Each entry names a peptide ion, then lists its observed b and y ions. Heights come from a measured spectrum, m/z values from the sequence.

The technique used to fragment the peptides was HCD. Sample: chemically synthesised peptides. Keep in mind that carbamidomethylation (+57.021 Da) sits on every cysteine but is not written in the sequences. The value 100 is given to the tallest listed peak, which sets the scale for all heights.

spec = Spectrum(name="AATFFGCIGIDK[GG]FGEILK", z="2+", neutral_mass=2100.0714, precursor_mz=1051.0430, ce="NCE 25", peaks=[(147.113,8,"y1"),(244.129,14,"b3"),(260.197,15,"y2"),(373.281,9,"y3"),(391.198,10,"b4"),(502.324,4,"y4"),(538.266,14,"b5"),(559.345,20,"y5"),(706.413,13,"y6"),(755.318,14,"b7"),(782.414,7,"y13^2+"),(855.948,23,"y14^2+"),(868.402,17,"b8"),(925.424,7,"b9"),(929.482,25,"y15^2+"),(948.551,22,"y7"),(977.990,4,"b17^2+"),(980.006,20,"y16^2+"),(1038.508,11,"b10"),(1063.578,30,"y8"),(1176.662,14,"y9"),(1233.684,100,"y10"),(1346.768,26,"y11"),(1395.673,6,"b12"),(1506.798,15,"y12"),(1563.820,41,"y13"),(1710.888,13,"y14")])

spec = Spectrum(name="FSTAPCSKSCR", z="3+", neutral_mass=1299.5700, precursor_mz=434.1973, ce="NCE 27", peaks=[(235.108,7,"b2"),(399.173,4,"y6^2+"),(422.182,5,"y3"),(447.700,100,"y7^2+"),(483.218,23,"y8^2+"),(483.721,9,"b9^2+"),(533.742,24,"y9^2+"),(550.277,2,"y4"),(577.258,37,"y10^2+"),(637.309,6,"y5"),(797.339,4,"y6"),(894.392,13,"y7")])

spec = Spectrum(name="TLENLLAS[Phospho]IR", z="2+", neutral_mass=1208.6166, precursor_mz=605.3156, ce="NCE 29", peaks=[(175.119,15,"y1"),(215.139,100,"b2"),(288.203,24,"y2"),(344.182,20,"b3"),(455.201,20,"y3"),(458.225,18,"b4"),(498.250,5,"y8^2+"),(571.309,24,"b5"),(639.323,58,"y5"),(752.407,23,"y6"),(866.450,43,"y7"),(995.492,52,"y8")])

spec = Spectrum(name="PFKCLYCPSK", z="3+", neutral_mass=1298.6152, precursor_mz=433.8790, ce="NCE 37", peaks=[(147.113,29,"y1"),(166.102,2,"y3^2+"),(234.145,50,"y2"),(245.128,14,"b2"),(267.131,5,"b4^2+"),(331.198,100,"y3"),(373.223,8,"b3"),(405.204,1,"b6^2+"),(491.228,33,"y4"),(528.254,3,"y8^2+"),(533.254,14,"b4"),(646.338,4,"b5"),(654.292,13,"y5"),(767.376,5,"y6"),(809.401,2,"b6"),(927.406,13,"y7")])

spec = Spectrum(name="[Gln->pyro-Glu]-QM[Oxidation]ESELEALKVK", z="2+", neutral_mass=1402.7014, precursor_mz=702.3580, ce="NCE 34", peaks=[(147.113,32,"y1"),(246.181,35,"y2"),(259.075,100,"b2"),(374.276,45,"y3"),(388.117,58,"b3"),(400.766,3,"y7^2+"),(465.287,1,"y8^2+"),(475.149,26,"b4"),(487.360,21,"y4"),(508.803,10,"y9^2+"),(558.397,47,"y5"),(573.324,4,"y10^2+"),(604.192,16,"b5"),(687.440,51,"y6"),(717.276,10,"b6"),(800.524,55,"y7"),(846.319,7,"b7"),(917.356,4,"b8"),(929.567,23,"y8"),(1016.599,26,"y9"),(1145.641,12,"y10"),(1257.603,3,"b11")])

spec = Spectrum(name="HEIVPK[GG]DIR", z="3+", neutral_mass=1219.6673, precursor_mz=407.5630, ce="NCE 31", peaks=[(175.119,17,"y1"),(267.109,56,"b2"),(288.203,100,"y2"),(371.714,31,"y5^2+"),(380.193,89,"b3"),(403.230,41,"y3"),(479.261,62,"b4"),(576.314,1,"b5"),(645.368,14,"y4"),(742.421,25,"y5")])

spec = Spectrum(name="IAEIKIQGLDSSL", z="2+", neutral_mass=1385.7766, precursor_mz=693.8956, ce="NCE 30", peaks=[(132.102,21,"y1"),(185.128,100,"b2"),(219.134,76,"y2"),(306.166,13,"y3"),(314.171,82,"b3"),(421.193,11,"y4"),(427.255,30,"b4"),(483.803,3,"b9^2+"),(534.277,3,"y5"),(541.316,19,"b10^2+"),(555.350,11,"b5"),(584.832,9,"b11^2+"),(591.298,8,"y6"),(628.348,3,"b12^2+"),(668.434,27,"b6"),(719.357,12,"y7"),(796.493,35,"b7"),(832.441,8,"y8"),(853.514,19,"b8"),(960.536,35,"y9"),(966.598,22,"b9"),(1073.620,22,"y10"),(1168.657,12,"b11"),(1202.663,34,"y11"),(1255.689,5,"b12"),(1273.700,21,"y12")])

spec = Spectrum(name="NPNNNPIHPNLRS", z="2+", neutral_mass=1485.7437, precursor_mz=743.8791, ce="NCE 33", peaks=[(212.103,16,"b2"),(326.146,11,"b3"),(440.189,11,"b4"),(554.232,11,"b5"),(586.331,100,"y5"),(638.331,17,"y11^2+"),(686.858,14,"y12^2+"),(723.390,33,"y6"),(901.427,12,"b8"),(933.526,62,"y8"),(1047.569,15,"y9"),(1161.612,18,"y10")])

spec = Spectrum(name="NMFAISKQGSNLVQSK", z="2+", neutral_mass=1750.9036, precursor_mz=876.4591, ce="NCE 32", peaks=[(147.113,31,"y1"),(234.145,40,"y2"),(246.091,73,"b2"),(362.203,44,"y3"),(393.159,99,"b3"),(461.272,22,"y4"),(464.196,100,"b4"),(544.807,2,"y10^2+"),(574.356,8,"y5"),(577.280,19,"b5"),(588.323,11,"y11^2+"),(589.785,9,"b11^2+"),(644.865,6,"y12^2+"),(646.327,10,"b12^2+"),(664.312,7,"b6"),(680.383,19,"y13^2+"),(688.399,6,"y6"),(753.917,45,"y14^2+"),(759.890,2,"b14^2+"),(775.431,8,"y7"),(792.407,4,"b7"),(819.438,13,"y15^2+"),(832.452,38,"y8"),(920.466,13,"b8"),(960.511,35,"y9"),(1064.519,6,"b10"),(1088.606,29,"y10"),(1175.638,95,"y11"),(1178.562,7,"b11"),(1288.722,38,"y12"),(1291.646,9,"b12"),(1359.759,26,"y13"),(1506.828,12,"y14"),(1518.773,6,"b14")])

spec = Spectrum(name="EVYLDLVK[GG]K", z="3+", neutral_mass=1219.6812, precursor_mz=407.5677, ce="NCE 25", peaks=[(147.113,12,"y1"),(229.118,33,"b2"),(244.663,2,"y3^2+"),(301.205,3,"y4^2+"),(358.719,7,"y5^2+"),(389.251,52,"y2"),(392.182,32,"b3"),(415.261,23,"y6^2+"),(488.319,50,"y3"),(496.792,21,"y7^2+"),(505.266,8,"b4"),(601.403,33,"y4"),(620.293,6,"b5"),(716.430,100,"y5"),(733.377,3,"b6"),(829.514,17,"y6")])

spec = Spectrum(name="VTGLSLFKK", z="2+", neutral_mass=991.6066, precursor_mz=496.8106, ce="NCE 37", peaks=[(147.113,44,"y1"),(201.123,67,"b2"),(258.145,33,"b3"),(275.208,52,"y2"),(371.229,10,"b4"),(396.753,11,"y7^2+"),(422.276,37,"y3"),(447.276,14,"y8^2+"),(535.360,16,"y4"),(622.392,60,"y5"),(735.476,18,"y6"),(792.498,100,"y7"),(893.545,84,"y8")])